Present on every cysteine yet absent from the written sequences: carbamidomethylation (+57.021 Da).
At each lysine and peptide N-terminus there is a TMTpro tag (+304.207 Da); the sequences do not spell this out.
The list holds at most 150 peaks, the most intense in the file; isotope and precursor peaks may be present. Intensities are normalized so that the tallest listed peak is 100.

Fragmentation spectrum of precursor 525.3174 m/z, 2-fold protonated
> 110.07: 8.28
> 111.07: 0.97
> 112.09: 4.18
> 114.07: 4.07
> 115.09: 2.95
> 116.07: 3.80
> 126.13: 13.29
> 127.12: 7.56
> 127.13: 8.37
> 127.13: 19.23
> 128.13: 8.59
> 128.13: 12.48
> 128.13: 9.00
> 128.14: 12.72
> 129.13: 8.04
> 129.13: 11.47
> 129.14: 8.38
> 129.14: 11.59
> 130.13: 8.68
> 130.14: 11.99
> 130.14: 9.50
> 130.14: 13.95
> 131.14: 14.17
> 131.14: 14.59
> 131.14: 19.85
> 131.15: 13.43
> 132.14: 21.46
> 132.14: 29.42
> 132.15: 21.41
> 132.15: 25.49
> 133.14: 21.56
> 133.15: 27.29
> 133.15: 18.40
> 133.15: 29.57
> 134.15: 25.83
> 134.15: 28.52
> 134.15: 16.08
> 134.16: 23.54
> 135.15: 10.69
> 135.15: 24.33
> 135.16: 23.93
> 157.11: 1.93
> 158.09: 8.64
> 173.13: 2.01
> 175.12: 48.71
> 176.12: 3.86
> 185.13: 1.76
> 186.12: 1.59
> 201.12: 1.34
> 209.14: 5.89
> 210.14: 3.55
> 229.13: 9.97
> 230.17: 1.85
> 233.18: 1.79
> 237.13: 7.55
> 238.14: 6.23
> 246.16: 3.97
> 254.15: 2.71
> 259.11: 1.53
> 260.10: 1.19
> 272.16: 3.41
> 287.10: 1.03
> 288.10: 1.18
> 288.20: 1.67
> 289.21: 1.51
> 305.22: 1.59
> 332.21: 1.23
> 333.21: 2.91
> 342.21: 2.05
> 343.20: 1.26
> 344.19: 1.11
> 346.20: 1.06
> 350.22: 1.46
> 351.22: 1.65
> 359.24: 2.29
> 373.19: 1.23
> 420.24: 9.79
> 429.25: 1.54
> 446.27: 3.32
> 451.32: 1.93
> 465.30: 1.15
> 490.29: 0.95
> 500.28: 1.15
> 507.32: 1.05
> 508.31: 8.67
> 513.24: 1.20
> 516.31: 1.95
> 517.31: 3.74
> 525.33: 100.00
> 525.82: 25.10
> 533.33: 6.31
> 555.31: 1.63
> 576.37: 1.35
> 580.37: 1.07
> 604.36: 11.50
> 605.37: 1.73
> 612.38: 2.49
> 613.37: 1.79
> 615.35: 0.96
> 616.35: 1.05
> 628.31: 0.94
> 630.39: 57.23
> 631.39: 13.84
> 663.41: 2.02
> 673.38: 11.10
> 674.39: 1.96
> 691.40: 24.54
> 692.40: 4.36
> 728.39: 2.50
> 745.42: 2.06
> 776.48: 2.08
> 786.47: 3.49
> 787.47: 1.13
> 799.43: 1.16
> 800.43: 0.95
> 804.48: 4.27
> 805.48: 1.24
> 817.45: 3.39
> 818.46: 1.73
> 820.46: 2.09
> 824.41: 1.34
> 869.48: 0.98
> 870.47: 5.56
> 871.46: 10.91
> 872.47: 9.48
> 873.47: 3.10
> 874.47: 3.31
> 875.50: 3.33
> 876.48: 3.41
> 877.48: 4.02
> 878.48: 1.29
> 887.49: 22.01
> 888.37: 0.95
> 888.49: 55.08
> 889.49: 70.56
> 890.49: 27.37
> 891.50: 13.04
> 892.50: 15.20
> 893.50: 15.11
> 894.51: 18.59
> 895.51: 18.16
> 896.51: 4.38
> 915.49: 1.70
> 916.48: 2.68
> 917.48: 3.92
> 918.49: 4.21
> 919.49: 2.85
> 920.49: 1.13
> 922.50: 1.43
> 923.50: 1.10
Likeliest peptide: DLASIAR
Conf.: 0.99
Monoisotopic mass: 1048.6201 Da
Mass error: +0.1 ppm
Intensity explained: 60%
Bond coverage: 6 of 6
Organism: Homo sapiens
Annotated peaks:
* 630.39 = y6
* 175.12 = y1
* 133.15 = reporter ion
* 132.14 = reporter ion
* 134.15 = reporter ion
* 133.15 = reporter ion
* 134.15 = reporter ion
* 132.15 = reporter ion
* 691.40 = b4
* 135.15 = reporter ion
* 135.16 = reporter ion
* 134.16 = reporter ion
* 133.14 = reporter ion
* 132.14 = reporter ion
* 132.15 = reporter ion
* 131.14 = reporter ion
* 127.13 = reporter ion
* 133.15 = reporter ion
* 134.15 = reporter ion
* 131.14 = reporter ion
* 131.14 = reporter ion
* 130.14 = reporter ion
* 631.39 = y6 isotope
* 131.15 = reporter ion
* 126.13 = reporter ion
* 128.14 = reporter ion
* 128.13 = reporter ion
* 130.14 = reporter ion
* 129.14 = reporter ion
* 604.36 = b3
* 129.13 = reporter ion
* 673.38 = b4-18
* 135.15 = reporter ion
* 229.13 = y2-17
* 420.24 = b1
* 130.14 = reporter ion
* 128.13 = reporter ion
* 130.13 = reporter ion
* 158.09 = y1-17
* 128.13 = reporter ion
* 129.14 = reporter ion
* 127.13 = reporter ion
* 129.13 = reporter ion
* 127.12 = reporter ion
* 533.33 = b2
* 692.40 = b4 isotope
* 804.48 = b5
* 112.09 = imm. R-17
* 246.16 = y2
* 176.12 = y1 isotope
* 517.31 = y5
* 786.47 = b5-18
* 272.16 = int LAS
* 446.27 = y4
* 254.15 = int LAS-18
* 612.38 = y6-18
* 359.24 = y3
* 776.48 = a5
* 342.21 = y3-17
* 674.39 = b4-18 isotope
* 516.31 = p-18^2
* 157.11 = y1-18
* 613.37 = y6-17
* 605.37 = b3 isotope
* 305.22 = tag ion
* 429.25 = y4-17
* 576.37 = a3
* 343.20 = int ASIA
* 805.48 = b5 isotope
* 500.28 = y5-17
* 787.47 = b5-18 isotope

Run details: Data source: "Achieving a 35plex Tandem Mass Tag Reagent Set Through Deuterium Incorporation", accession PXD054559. The sample was sourced from Homo sapiens. Sample details: material: cells. Digestion of the proteins employed trypsin. Ions fragmented via HCD.